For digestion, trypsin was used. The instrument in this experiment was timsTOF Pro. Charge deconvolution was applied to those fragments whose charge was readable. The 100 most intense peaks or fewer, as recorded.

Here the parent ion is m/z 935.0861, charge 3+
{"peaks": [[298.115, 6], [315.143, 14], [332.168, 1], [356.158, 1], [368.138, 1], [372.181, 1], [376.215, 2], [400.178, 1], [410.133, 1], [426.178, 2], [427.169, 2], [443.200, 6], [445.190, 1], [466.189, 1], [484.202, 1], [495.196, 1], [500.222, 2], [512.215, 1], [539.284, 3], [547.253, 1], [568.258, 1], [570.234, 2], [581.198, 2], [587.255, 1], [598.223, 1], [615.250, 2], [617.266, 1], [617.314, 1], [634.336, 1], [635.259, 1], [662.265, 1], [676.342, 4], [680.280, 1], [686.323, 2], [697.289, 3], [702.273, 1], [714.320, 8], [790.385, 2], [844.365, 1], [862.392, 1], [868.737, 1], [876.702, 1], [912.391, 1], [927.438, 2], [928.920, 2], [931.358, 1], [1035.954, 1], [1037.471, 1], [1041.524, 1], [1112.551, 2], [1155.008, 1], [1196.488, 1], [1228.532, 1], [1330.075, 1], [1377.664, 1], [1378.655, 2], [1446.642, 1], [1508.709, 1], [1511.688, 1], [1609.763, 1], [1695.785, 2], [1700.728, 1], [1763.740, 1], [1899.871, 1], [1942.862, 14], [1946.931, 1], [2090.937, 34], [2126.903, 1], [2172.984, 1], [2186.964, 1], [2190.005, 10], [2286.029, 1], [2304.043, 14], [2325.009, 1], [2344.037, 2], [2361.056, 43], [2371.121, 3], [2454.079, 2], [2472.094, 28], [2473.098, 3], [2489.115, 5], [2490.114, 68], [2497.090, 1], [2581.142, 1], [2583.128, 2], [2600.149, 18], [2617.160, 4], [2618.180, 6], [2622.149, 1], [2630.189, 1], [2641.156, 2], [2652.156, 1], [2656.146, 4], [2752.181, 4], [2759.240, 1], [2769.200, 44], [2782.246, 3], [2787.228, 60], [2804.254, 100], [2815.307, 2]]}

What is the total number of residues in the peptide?
A total of 23 residues.

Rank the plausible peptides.
- WQQGN(+0.98)VFSC(+57.02)SVMHEALHN(+0.98)HYTQK - very likely, 95%

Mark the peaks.
298.115 = b(2)-NH3 | 315.143 = b(2) | 376.215 = y(3) | 426.178 = b(3)-NH3 | 443.200 = b(3) | 500.222 = b(4) | 539.284 = y(4) | 587.255 = a(5) | 598.223 = b(5)-NH3 | 615.250 = b(5) | 676.342 = y(5) | 686.323 = a(6) | 697.289 = b(6)-NH3 | 714.320 = b(6) | 844.365 = b(7)-NH3 | 1041.524 = y(8) | 1112.551 = y(9) | 1378.655 = y(11) | 1695.785 = y(14) | 1942.862 = y(16) | 2286.029 = y(19)-H2O | 2304.043 = y(19) | 2344.037 = y(20)-NH3 | 2361.056 = y(20) | 2472.094 = y(21)-NH3 | 2473.098 = y(21)-NH3 13C | 2489.115 = y(21) | 2600.149 = y(22)-NH3 | 2617.160 = y(22) | 2618.180 = y(22) 13C

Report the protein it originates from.
Immunoglobulin gamma-1 heavy chain (P0DOX5), residues 419 to 441; the same sequence is also encoded elsewhere (other genes: 2).

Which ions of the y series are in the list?
y3, y4, y5, y8, y9, y11, y14, y16, y19, y20, y21 and y22.